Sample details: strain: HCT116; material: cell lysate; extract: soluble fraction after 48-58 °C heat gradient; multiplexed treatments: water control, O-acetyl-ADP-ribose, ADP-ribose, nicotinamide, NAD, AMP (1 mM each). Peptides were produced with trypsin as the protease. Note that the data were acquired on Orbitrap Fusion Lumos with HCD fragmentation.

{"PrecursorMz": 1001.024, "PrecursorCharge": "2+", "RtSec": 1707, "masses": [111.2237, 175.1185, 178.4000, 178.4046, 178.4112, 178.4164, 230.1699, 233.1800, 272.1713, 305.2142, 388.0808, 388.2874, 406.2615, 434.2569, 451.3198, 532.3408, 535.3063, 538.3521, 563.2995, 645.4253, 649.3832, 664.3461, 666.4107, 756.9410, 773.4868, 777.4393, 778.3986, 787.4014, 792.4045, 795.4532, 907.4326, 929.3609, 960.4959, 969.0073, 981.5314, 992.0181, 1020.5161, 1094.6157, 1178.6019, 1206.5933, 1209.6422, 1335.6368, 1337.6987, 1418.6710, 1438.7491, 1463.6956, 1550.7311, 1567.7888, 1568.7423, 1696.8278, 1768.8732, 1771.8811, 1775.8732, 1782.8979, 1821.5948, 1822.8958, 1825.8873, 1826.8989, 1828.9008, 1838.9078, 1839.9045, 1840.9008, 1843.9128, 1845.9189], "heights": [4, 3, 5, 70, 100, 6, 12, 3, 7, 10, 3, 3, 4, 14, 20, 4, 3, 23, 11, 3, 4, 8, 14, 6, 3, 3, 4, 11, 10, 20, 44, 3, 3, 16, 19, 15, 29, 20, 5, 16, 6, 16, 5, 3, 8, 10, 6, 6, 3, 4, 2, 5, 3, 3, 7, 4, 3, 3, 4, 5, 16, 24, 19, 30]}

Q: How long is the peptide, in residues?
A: Residue count: 11.

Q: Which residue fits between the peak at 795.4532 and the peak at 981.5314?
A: The match is tryptophan (W): gap 186.0782, residue mass 186.0793.

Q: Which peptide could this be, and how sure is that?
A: (tmtpro)-EETQDLWEQSK(tmtpro) - 99%

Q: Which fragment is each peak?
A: 907.4326: b5; 1020.5161: b6; 538.3521: y2; 451.3198: y1; 795.4532: y4; 1094.6157: y6; 981.5314: y5; 1335.6368: b8; 1206.5933: b7; 992.0181: precursor-H2O 2+; 666.4107: y3; 434.2569: b1; 563.2995: b2; 792.4045: b4; 1463.6956: b9; 305.2142: intact tag; 664.3461: b3; 1438.7491: y9; 1550.7311: b10; 1209.6422: y7; 1567.7888: y10; 1178.6019: a7; 1337.6987: y8; 649.3832: y3-NH3; 406.2615: a1; 777.4393: y4-H2O; 535.3063: a2

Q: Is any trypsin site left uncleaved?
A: Missed cleavages: none.